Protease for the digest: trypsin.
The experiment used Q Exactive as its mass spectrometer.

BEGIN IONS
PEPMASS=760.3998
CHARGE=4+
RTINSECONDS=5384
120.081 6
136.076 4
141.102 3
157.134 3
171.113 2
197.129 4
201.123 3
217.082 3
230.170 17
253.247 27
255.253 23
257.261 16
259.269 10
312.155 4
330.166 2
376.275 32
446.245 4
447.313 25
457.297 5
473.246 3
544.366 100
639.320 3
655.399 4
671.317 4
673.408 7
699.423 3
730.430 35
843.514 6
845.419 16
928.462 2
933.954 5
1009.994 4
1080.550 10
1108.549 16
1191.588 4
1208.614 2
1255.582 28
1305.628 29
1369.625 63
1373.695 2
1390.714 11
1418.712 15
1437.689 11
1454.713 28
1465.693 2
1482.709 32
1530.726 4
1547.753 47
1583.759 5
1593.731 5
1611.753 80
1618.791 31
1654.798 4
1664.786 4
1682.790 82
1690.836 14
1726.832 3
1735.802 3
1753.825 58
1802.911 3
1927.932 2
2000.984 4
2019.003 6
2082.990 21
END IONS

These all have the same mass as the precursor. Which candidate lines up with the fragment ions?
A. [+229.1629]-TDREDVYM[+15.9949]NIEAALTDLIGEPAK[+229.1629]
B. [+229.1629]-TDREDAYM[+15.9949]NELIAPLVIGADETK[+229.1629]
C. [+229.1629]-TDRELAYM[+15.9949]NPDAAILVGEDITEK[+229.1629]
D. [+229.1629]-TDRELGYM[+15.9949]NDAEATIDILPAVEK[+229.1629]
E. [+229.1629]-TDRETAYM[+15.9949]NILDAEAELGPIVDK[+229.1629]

A

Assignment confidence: 0.99
Fragment ions:
376.275  y1
447.313  y2
544.366  y3
673.408  y4
730.430  y5
843.514  y6
446.245  b2
473.246  b6²⁺
1108.549  b7
1255.582  b8
1369.625  b9
1482.709  b10
1611.753  b11
1682.790  b12
1753.825  b13
933.954  b14²⁺
2082.990  b16
655.399  y4-H2O
928.462  b6-NH3
1191.588  b8-CH4SO
1305.628  b9-CH4SO
1418.712  b10-CH4SO
1465.693  b10-NH3
1547.753  b11-CH4SO
1593.731  b11-H2O
1618.791  b12-CH4SO
1664.786  b12-H2O
1735.802  b13-H2O
1802.911  b14-CH4SO
1080.550  a7
1454.713  a10
1583.759  a11
1654.798  a12
171.113  internal-IG
217.082  internal-TD
312.155  internal-LTD-H2O
330.166  internal-LTD
136.076  Y immonium
230.170  whole tag